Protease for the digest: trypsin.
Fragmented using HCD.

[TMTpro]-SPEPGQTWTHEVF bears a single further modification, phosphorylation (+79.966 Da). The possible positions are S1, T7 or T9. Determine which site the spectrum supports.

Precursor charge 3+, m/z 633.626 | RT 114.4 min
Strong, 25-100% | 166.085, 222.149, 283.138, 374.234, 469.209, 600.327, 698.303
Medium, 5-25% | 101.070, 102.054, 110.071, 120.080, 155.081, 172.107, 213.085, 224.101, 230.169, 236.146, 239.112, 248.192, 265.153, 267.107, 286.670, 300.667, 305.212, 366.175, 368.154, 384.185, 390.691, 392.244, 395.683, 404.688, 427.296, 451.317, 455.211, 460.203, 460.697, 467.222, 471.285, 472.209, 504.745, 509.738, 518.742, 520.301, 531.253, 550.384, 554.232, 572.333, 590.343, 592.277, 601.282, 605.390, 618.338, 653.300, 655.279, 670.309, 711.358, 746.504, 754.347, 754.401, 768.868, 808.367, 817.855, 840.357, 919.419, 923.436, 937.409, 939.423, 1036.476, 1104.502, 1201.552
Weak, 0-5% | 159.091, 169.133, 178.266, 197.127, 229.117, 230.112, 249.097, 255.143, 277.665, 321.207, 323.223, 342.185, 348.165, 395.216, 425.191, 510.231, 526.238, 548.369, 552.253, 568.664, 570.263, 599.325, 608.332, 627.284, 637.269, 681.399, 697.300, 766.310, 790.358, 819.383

There is a fit between y10++ at 601.282, b3 at 698.303 and y10 at 1201.552 and S1, and none between y10++ at 601.282, b3 at 698.303 and y10 at 1201.552 and T7. S1 accounts for y10++ at 601.282, b3 at 698.303 and y10 at 1201.552, which T9 cannot do. The site of modification is S1; the peptide is [TMTpro]-S[Phospho]PEPGQTWTHEVF.

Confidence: confident, 99%
Identified fragments: 166.085 -> y1, 265.153 -> y2, 531.253 -> y4, 919.419 -> y7, 1104.502 -> y9, 1201.552 -> y10, 601.282 -> y10++, 472.209 -> b1, 698.303 -> b3, 817.855 -> b11++, 592.277 -> y10-H2O++, 471.285 -> b2-H3PO4, 600.327 -> b3-H3PO4, 754.401 -> b5-H3PO4, 768.868 -> b11-H3PO4++, 670.309 -> a3, 283.138 -> int. PGQ, 348.165 -> int. HEV-H2O, 366.175 -> int. HEV, 368.154 -> int. THE, 384.185 -> int. PGQT, 425.191 -> int. WTH, 467.222 -> int. THEV, 526.238 -> int. TWTH, 554.232 -> int. WTHE, 570.263 -> int. PGQTW, 101.070 -> Q immonium, 102.054 -> E immonium, 110.071 -> H immonium, 120.080 -> F immonium, 159.091 -> W immonium, 305.212 -> cleaved tag